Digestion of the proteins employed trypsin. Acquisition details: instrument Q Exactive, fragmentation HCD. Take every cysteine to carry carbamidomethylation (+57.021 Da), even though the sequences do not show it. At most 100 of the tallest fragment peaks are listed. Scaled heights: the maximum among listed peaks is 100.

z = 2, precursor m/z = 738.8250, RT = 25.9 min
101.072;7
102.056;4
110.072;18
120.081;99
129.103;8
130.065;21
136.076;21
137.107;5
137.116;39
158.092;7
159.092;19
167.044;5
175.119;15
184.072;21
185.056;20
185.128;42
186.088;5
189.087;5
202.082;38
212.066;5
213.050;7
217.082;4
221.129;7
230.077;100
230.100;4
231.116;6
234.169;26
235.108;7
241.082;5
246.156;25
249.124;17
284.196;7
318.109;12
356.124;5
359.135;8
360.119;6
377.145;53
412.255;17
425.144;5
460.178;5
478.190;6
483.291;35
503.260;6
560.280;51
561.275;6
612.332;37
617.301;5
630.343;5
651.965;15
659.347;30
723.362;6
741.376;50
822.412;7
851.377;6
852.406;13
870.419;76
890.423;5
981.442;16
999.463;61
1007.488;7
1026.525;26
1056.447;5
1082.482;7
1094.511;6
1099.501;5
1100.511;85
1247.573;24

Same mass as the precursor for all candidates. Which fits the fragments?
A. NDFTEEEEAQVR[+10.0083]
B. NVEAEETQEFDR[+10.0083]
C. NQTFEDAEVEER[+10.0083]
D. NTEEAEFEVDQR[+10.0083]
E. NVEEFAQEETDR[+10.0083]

Option A. Matching b and y ions: 13 for A, 1 for B, 1 for C, 1 for D and 1 for E.

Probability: 99%
Peak identities: y1 185.128, y2 284.196, y3 412.255, y4 483.291, y5 612.332, y6 741.376, y7 870.419, y8 999.463, y9 1100.511, y10 1247.573, b2 230.077, b3 377.145, b4 478.190, y6-H2O 723.362, y7-H2O 852.406, b2-H2O 212.066, b2-NH3 213.050, b3-H2O 359.135, b3-NH3 360.119, b4-H2O 460.178, a2 202.082, internal FT-CO 221.129, internal FT 249.124, immonium Q 101.072, immonium E 102.056, immonium F 120.081